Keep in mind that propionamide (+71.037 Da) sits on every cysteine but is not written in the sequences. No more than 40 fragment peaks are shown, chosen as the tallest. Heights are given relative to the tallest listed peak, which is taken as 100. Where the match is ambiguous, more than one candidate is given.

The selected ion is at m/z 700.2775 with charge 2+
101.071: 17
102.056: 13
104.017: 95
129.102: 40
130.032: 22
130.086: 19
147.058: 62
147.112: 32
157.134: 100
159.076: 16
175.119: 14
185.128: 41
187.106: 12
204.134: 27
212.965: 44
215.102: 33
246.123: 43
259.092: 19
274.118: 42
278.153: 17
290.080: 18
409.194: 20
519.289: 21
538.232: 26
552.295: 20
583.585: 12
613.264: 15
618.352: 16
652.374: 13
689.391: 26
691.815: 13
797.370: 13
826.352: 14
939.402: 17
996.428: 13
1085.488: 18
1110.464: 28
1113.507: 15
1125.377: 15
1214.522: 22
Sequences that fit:
  CDNGNCIEMMK, probability 0.99
Modified residues: only the fixed ones
Molecular formula: C53H90N16O20S4
Theoretical neutral mass: 1398.5400 Da
Intensity explained: 29%
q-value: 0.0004
Protein match: Low-density lipoprotein receptor-related protein 2 (LRP2, F1N6H1)
Protein's organism: Bos taurus
Measured neutral mass: 1398.540 Da
Fragment ions:
147.112: y(1)
278.153: y(2)
409.194: y(3)
538.232: y(4)
939.402: y(7)
996.428: y(8)
1110.464: y(9)
290.080: b(2)
129.102: y(1)-H2O
130.086: y(1)-NH3
147.058: a(1)
102.056: E immonium

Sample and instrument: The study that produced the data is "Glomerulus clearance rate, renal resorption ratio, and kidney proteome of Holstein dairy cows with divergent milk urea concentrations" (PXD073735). The sample originates from Bos taurus. The sample: strain: German Holstein; material: kidney cortex and medulla; medium: total mixed ration, 15% crude protein. Enzyme used for proteolysis: trypsin. Recorded on Q Exactive HF.